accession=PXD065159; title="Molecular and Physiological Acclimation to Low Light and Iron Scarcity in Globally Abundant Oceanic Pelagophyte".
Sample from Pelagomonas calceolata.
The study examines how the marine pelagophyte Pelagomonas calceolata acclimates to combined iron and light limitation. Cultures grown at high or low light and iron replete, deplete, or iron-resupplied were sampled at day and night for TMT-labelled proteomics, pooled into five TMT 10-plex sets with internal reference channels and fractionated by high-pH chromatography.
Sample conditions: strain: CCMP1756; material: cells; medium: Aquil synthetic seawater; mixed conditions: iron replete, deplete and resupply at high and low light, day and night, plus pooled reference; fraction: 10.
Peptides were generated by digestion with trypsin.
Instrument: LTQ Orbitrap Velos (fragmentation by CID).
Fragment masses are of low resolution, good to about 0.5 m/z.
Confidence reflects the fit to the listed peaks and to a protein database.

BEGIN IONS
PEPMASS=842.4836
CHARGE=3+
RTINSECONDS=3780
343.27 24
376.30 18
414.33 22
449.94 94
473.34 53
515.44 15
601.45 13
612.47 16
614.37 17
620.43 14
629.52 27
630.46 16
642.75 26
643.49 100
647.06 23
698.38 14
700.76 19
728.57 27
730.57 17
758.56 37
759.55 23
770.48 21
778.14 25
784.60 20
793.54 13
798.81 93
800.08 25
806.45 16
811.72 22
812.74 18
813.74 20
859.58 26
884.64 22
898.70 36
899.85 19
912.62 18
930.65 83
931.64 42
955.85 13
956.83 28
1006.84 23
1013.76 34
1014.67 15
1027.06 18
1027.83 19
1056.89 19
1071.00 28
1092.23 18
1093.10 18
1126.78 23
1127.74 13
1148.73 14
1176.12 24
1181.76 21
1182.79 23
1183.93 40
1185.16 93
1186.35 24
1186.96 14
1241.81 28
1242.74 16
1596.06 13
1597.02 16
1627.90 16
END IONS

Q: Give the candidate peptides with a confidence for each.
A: (tmt)-LATNETAPVDSALDAVVRPK(tmt) (prob. 0.99)

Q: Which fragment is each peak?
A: 376.30 y1+, 473.34 y2+, 728.57 y4+, 898.70 y6+, 449.94 y6++, 1013.76 y7+, 1596.06 y13+, 798.81 y13++, 884.64 y15++, 1056.89 y18++, 1092.23 y19++, 343.27 b1+, 414.33 b2+, 515.44 b3+, 758.56 b5+, 859.58 b6+, 930.65 b7+, 1241.81 b10+, 1627.90 b14+, 1027.06 b18++, 912.62 b7-H2O+, 601.45 a4+, 730.57 a5+, 629.52 y3+ or b4+, 700.76 y11++ or b12++, 1126.78 y8+ or b9+, 759.55 b5+ iso1, 931.64 b7+ iso1, 1014.67 y7+ iso1, 1242.74 b10+ iso1, 1597.02 y13+ iso1